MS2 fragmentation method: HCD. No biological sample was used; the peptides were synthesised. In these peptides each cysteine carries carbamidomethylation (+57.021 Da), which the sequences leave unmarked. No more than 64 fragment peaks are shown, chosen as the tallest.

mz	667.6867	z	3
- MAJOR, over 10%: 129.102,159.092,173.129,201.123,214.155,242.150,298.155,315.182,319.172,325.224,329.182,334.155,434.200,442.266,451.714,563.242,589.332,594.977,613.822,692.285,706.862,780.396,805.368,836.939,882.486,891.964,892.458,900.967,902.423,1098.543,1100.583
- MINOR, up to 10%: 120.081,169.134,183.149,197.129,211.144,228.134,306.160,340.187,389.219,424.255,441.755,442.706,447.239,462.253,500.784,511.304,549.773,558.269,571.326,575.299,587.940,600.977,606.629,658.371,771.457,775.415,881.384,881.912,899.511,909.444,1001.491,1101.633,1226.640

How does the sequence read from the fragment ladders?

In neutral form, the 3+ precursor at m/z 667.6867 has a mass of 2000.038 Da.

Here is the y series, read from the C-terminus and starting from water plus a proton (19.018):
y ion 319.172: +300.154 = a gap that this step does not resolve
y ion 434.200: +115.028 = D
y ion 563.242: +129.042 = E
y ion 692.285: +129.043 = E
y ion 805.368: +113.083 = L/I
y ion 902.423: +97.055 = P
y ion 1001.491: +99.068 = V
y ion 1098.543: +97.052 = P
y ion 1226.640: +128.097 = K
End of the y ladder to MH+: 774.41 = a gap that this step does not resolve

b series, read from the N-terminus, starting from a proton (1.007):
b2 201.123: +200.116 = perhaps L/I + S, or T + V (order unknown)
b3 329.182: +128.059 = Q
b4 442.266: +113.084 = L/I
b5 589.332: +147.066 = F
b6 775.415: +186.083 = W

So far the sequence reads <200.116>QLFWKPVPLEED<300.154>, with masses in place of the unread parts. Leu and Ile weigh the same, so both are written L.

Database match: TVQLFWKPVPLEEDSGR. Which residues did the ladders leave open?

TV weighs 200.116, for the gap of 200.116.
SGR weighs 300.155, for the gap of 300.154.
The whole peptide comes to 2000.037 Da, against 2000.038 measured.

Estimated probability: 99%
Fragment ions: a2 173.129, y10 1098.543, y8 2+ 451.714, y8 902.423, y15 2+ 900.967, y13 2+ 780.396, b3 329.182, y14 2+ 836.939, y6 692.285, b2 201.123, y11 2+ 613.822, y15-NH3 2+ 892.458, y7 805.368, y5 563.242, y12 2+ 706.862, int. WK 315.182, y3 319.172, b4 442.266, int. FW 334.155, int. QL 242.150, y4 434.200, imm(W) 159.092, y15-H2O 2+ 891.964, int. QL-CO 214.155, int. KPV 325.224, b5 589.332, int. QLF 389.219, int. PL-CO 183.149, b6 775.415, int. PL 211.144, int. PV 197.129, b8 2+ 500.784, int. PV-CO 169.134, b5-H2O 571.326, int. FW-CO 306.160, y11 1226.640, int. FWK 462.253, int. PLE 340.187, int. LFW 447.239, y10 2+ 549.773, imm(F) 120.081, y15 3+ 600.977, int. QLFW 575.299, int. WKPV 511.304, int. VQ 228.134, b4-H2O 424.255, y9 1001.491, y8-H2O 2+ 442.706